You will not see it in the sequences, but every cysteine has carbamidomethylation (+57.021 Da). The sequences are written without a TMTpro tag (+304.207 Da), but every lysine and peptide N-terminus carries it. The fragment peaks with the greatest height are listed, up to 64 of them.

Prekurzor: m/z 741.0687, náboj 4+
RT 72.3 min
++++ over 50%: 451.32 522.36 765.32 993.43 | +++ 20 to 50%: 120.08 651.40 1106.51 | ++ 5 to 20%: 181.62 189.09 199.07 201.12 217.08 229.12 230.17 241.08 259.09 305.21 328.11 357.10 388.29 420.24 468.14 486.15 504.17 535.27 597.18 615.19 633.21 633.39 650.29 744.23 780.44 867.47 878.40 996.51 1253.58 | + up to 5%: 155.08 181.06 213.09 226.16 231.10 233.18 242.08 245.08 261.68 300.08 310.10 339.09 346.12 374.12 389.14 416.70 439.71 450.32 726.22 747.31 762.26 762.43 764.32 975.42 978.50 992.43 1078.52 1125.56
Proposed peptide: DDDDIDLFGS[+79.9663]DDEEESEEAK, secure, 99%
Calculated monoisotopic mass: 2960.2469 Da
Error: -0.4 ppm
From protein: Elongation factor 1-beta (EEF1B2, P24534)
Protein's organism: Homo sapiens
Measured neutral mass: 2960.246 Da
Residues the ladder does not order: G9-E13
Fragment matches: imm. F (120.08); internal-ES-CO (189.09); internal-ES-H2O (199.07); internal-DI-CO (201.12); internal-ES (217.08); y1++ (226.16); internal-DI (229.12); internal-EE-CO (231.10); internal-EE-H2O (241.08); internal-DE (245.08); internal-EE (259.09); y2++ (261.68); cleaved tag (305.21); internal-EES-H2O (328.11); internal-EES (346.12); internal-DEE (374.12); b1 (420.24); y1 (451.32); y2 (522.36); b2 (535.27); y3-H2O (633.39); b3 (650.29); y3 (651.40); b4-H2O (747.31); y4-H2O (762.43); b4 (765.32); y4 (780.44); y5 (867.47); b5 (878.40); b6-H2O (975.42); y6-H2O (978.50); b6 (993.43); y6 (996.51); a7 (1078.52); b7 (1106.51); y7 (1125.56); b8 (1253.58)

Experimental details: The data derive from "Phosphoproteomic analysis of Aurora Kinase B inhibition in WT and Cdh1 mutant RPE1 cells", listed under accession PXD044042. The sample was sourced from Homo sapiens. Conditions of this sample: strain: RPE1; material: cells; tmt mix: wild type and Cdh1 mutant, barasertib and untreated. Protease used: trypsin. Mass spectrometer: Orbitrap Eclipse. Fragmentation method: HCD.